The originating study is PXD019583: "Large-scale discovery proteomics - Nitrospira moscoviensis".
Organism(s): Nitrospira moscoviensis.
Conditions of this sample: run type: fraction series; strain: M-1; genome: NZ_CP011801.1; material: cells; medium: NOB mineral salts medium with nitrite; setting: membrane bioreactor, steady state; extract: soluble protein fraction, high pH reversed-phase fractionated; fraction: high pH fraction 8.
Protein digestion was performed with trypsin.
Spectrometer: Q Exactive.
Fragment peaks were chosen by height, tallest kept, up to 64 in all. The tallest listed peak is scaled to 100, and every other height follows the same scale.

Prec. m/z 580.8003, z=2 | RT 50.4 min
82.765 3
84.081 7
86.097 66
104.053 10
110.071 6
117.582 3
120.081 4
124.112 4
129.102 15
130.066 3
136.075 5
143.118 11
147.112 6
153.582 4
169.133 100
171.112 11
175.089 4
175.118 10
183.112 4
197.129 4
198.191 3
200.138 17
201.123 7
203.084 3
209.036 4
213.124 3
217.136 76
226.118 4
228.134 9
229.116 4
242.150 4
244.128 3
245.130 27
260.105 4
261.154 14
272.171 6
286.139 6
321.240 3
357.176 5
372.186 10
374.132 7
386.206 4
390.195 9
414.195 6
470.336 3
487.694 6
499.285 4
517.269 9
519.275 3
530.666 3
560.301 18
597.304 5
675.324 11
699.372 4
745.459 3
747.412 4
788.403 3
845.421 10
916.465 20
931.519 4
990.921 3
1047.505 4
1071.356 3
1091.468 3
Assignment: LMAGLDGIENK 0.99
Modifications: none | Formula: C49H85N13O17S | Theoretical neutral mass: 1159.5907 Da | Intensity explained: 58% | Bond coverage: 9 of 10 | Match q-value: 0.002 | Protein: Glutamine synthetase (glnA, A0A0K2G9R8) | Specificity: one end was not made by the enzyme
Assignments: imm. K-17 = 84.081, imm. L/I = 86.097, imm. M = 104.053, y1-18 = 129.102, int. GL-28 = 143.118, y1 = 147.112, int. GL = 171.112, int. MA-28 = 175.089, int. LD-28 = 201.123, int. MA = 203.084, a2 = 217.136, int. LD = 229.116, int. AGL = 242.150, y2-17 = 244.128, b2 = 245.130, int. MAG = 260.105, y2 = 261.154, int. GLD = 286.139, int. IEN = 357.176, y3-18 = 372.186, y3 = 390.195, int. GIEN = 414.195, y5 = 560.301, y6 = 675.324, y7 = 788.403, y8 = 845.421, y9 = 916.465, y10 = 1047.505